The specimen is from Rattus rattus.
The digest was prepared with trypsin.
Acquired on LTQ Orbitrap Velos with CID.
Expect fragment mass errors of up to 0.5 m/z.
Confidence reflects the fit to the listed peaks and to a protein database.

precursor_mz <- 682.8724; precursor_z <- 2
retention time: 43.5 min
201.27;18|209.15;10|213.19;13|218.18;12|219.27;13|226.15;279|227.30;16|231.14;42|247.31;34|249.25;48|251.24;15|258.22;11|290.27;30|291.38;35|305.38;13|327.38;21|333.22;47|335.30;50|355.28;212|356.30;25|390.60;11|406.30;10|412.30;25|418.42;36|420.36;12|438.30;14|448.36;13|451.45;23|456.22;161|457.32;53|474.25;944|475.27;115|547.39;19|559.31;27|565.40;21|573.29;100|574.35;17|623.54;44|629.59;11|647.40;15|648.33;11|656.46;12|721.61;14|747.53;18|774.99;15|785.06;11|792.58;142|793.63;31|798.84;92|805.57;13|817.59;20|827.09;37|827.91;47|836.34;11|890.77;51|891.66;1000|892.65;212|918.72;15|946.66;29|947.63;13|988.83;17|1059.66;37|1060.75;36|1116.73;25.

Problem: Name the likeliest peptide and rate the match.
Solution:
1. (+304.21)-LM(+15.99)QVVPQET, very high, 99%

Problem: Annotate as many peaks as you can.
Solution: b5 891.66 | y4 474.25 | b5 isotope 892.65 | y4-H2O 456.22 | b4 792.58 | y4 isotope 475.27 | y5 573.29 | y2 249.25 | y2-H2O 231.14 | b1 418.42 | b4 isotope 793.63 | b7 1116.73 | b2 565.40 | y5 isotope 574.35

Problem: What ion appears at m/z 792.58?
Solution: m/z 792.58 is identified as b4, representing the first 4 residues (LMQV), charge 1+.

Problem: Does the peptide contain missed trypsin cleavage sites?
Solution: No.

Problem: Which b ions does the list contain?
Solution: b1, b2, b4, b5 and b7.